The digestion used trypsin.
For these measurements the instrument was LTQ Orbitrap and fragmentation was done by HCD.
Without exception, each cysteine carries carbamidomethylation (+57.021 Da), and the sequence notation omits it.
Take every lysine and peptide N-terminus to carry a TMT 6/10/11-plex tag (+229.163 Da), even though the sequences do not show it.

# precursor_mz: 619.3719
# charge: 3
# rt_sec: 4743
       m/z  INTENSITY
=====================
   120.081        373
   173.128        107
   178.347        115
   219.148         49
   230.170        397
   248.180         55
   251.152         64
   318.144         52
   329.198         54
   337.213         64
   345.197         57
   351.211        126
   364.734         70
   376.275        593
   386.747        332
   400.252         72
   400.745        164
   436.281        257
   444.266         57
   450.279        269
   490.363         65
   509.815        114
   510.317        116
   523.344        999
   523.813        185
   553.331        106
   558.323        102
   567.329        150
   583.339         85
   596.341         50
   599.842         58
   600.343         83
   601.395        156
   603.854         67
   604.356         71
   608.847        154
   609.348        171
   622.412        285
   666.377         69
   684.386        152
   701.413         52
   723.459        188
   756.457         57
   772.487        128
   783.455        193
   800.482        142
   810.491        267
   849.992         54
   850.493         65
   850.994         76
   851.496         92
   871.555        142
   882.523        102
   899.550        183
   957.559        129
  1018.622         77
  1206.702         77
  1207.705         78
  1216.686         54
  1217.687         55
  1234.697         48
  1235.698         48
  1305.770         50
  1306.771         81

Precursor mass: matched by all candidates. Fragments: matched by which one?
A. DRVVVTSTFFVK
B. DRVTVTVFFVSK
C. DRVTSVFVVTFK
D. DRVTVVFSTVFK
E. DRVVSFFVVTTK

Option D, DRVTVVFSTVFK. Matched b and y ion counts: 9 for A, 8 for B, 10 for C, 18 for D and 4 for E.

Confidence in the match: 0.99
Matched peaks:
* 523.34 = y2
* 376.28 = y1
* 230.17 = cleaved tag
* 120.08 = F immonium
* 622.41 = y3
* 450.28 = b6++
* 810.49 = y5
* 783.46 = b5-NH3
* 723.46 = y4
* 523.81 = b7++
* 899.55 = b6
* 609.35 = b9-H2O++ 13C
* 400.75 = b5++
* 608.85 = b9-H2O++
* 684.39 = b4-NH3
* 567.33 = b8++
* 871.56 = a6
* 800.48 = b5
* 957.56 = y6
* 772.49 = a5
* 351.21 = b4++
* 882.52 = b6-NH3
* 558.32 = b8-H2O++
* 583.34 = b3-NH3
* 1207.71 = a9 13C
* 1206.70 = a9
* 251.15 = b2++
* 756.46 = y11++
* 345.20 = b1
* 1217.69 = b9-H2O 13C
* 1216.69 = b9-H2O
* 701.41 = b4
* 1235.70 = b9 13C
* 1234.70 = b9